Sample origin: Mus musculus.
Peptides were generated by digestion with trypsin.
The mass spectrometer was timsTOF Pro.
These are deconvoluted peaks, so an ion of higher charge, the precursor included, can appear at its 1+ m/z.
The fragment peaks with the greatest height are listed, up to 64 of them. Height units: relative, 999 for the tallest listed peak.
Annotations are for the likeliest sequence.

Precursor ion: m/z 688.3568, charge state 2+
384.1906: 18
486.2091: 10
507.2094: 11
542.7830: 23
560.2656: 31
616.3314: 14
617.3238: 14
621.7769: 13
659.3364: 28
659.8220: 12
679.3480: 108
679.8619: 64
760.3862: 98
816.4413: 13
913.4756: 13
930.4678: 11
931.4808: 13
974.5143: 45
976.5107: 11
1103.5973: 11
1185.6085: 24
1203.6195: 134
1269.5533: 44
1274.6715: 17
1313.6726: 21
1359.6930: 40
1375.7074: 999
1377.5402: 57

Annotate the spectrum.
y6 (560.2656); y7 +V (659.3364); y8 +T (760.3862); y9 +K[hydroxyisobutyryl] (974.5143); y11 +TQ (1203.6195); y12 +A (1274.6715); b5 (616.3314); b7 +TV (816.4413); b8 +D (931.4808); y10-18(2+) (542.7830); y11-18 (1185.6085); b4-18 (384.1906); b8-18 (913.4756); precursor-18(2+) (679.3480); precursor (1375.7074)

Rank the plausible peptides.
TATQK[hydroxyisobutyryl]TVDGPSGK (0.90)